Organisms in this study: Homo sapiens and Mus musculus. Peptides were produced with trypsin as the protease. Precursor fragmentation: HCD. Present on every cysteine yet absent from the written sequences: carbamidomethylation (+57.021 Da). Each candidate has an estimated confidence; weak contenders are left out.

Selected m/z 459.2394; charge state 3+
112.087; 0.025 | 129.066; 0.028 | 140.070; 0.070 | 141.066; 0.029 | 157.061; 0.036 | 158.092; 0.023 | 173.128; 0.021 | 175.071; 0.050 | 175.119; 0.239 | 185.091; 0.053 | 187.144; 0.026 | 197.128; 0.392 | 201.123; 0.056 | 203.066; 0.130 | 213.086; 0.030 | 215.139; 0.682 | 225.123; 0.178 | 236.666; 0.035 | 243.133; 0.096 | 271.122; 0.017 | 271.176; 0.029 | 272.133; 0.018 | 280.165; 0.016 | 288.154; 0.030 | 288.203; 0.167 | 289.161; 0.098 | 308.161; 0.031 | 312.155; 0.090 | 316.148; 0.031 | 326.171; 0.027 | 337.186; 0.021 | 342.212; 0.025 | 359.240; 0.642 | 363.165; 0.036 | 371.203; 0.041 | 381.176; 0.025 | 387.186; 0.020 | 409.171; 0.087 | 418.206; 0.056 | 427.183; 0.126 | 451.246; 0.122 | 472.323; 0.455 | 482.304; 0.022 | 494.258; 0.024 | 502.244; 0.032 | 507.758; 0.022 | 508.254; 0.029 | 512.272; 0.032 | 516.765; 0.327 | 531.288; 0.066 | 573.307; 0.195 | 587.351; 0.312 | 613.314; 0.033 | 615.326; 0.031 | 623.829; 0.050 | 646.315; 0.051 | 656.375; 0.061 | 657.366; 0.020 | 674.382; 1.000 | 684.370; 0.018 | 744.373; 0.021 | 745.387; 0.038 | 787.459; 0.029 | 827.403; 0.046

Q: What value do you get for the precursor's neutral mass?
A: Computed: 1374.696 Da. Method: (m/z − 1.00728) × 3.

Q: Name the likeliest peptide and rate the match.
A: ETLMRVDLENR [0.99]

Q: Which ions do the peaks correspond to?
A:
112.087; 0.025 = imm R-NH3 | 129.066; 0.028 = n/a | 140.070; 0.070 = n/a | 141.066; 0.029 = n/a | 157.061; 0.036 = n/a | 158.092; 0.023 = y1-NH3 | 173.128; 0.021 = n/a | 175.071; 0.050 = n/a | 175.119; 0.239 = y1 | 185.091; 0.053 = n/a | 187.144; 0.026 = n/a | 197.128; 0.392 = n/a | 201.123; 0.056 = n/a | 203.066; 0.130 = n/a | 213.086; 0.030 = b2-H2O | 215.139; 0.682 = n/a | 225.123; 0.178 = n/a | 236.666; 0.035 = n/a | 243.133; 0.096 = n/a | 271.122; 0.017 = n/a | 271.176; 0.029 = n/a | 272.133; 0.018 = y2-NH3 | 280.165; 0.016 = n/a | 288.154; 0.030 = n/a | 288.203; 0.167 = n/a | 289.161; 0.098 = y2 | 308.161; 0.031 = n/a | 312.155; 0.090 = n/a | 316.148; 0.031 = n/a | 326.171; 0.027 = b3-H2O | 337.186; 0.021 = n/a | 342.212; 0.025 = n/a | 359.240; 0.642 = n/a | 363.165; 0.036 = n/a | 371.203; 0.041 = int. RVD | 381.176; 0.025 = n/a | 387.186; 0.020 = n/a | 409.171; 0.087 = n/a | 418.206; 0.056 = y3 | 427.183; 0.126 = n/a | 451.246; 0.122 = y7^2 | 472.323; 0.455 = n/a | 482.304; 0.022 = n/a | 494.258; 0.024 = n/a | 502.244; 0.032 = int. MRVD | 507.758; 0.022 = y8-H2O^2 | 508.254; 0.029 = y8-NH3^2 | 512.272; 0.032 = n/a | 516.765; 0.327 = y8^2 | 531.288; 0.066 = y4 | 573.307; 0.195 = y9^2 | 587.351; 0.312 = n/a | 613.314; 0.033 = b5-H2O | 615.326; 0.031 = n/a | 623.829; 0.050 = y10^2 | 646.315; 0.051 = y5 | 656.375; 0.061 = n/a | 657.366; 0.020 = n/a | 674.382; 1.000 = n/a | 684.370; 0.018 = n/a | 744.373; 0.021 = n/a | 745.387; 0.038 = y6 | 787.459; 0.029 = n/a | 827.403; 0.046 = b7-H2O